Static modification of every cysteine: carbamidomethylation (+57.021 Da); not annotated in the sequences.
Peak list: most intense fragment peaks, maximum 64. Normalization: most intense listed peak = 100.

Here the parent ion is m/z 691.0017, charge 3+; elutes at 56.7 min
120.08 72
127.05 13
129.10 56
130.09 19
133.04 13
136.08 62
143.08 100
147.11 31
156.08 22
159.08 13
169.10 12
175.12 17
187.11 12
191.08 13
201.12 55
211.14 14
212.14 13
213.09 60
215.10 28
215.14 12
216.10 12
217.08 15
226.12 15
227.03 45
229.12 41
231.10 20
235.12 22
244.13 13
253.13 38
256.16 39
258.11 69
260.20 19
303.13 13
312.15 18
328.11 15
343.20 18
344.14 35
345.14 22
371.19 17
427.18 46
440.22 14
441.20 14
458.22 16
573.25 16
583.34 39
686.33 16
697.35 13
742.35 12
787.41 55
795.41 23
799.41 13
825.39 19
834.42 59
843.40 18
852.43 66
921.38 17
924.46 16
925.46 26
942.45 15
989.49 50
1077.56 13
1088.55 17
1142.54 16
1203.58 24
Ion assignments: 147.11 y1 +K, 260.20 y2 +L, 583.34 y4 +WH, 795.41 y6 +PD, 852.43 y7 +G, 989.49 y8 +H, 1088.55 y9 +V, 1203.58 y10 +D, 143.08 b1 +[+43.0058]-V, 258.11 b2 +D, 371.19 b3 +I, 129.10 y1-H2O, 130.09 y1-NH3, 834.42 y7-H2O, 343.20 a3, 312.15 internal PDV, 344.14 internal DID, 427.18 internal PDVD
Top candidate: [+43.0058]-VDIDAPDVDVHGPDWHLK
Chance of being right: 90%
PTMs: carbamylation on the N-terminus
Chemical formula: C92H135N25O30
Monoisotopic mass: 2069.9807 Da
Precursor error: +1.3 ppm
Explained intensity: 40%
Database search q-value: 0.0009
Protein match: Neuroblast differentiation-associated protein AHNAK (AHNAK, Q09666)
Observed mass: 2069.983 Da
Order not fixed by the main ion series: D4-V8, P13-D14, W15-H16

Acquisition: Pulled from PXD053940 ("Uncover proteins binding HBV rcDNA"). Sample organism: Homo sapiens. Host proteins taking part in repair of hepatitis B virus relaxed circular DNA into cccDNA were sought with an in vitro repair system. Streptavidin beads carrying biotinylated HBV rcDNA, or beads without rcDNA as control, were incubated with HepG2-NTCP-K7 cell extract, and the bound proteins were identified by mass spectrometry. Conditions of this sample: strain: HepG2-NTCP-K7; material: cell extract; time: 5 min; extract: streptavidin bead pull-down, urea elution. The digesting enzyme was trypsin. Instrument: Orbitrap Exploris 480, HCD.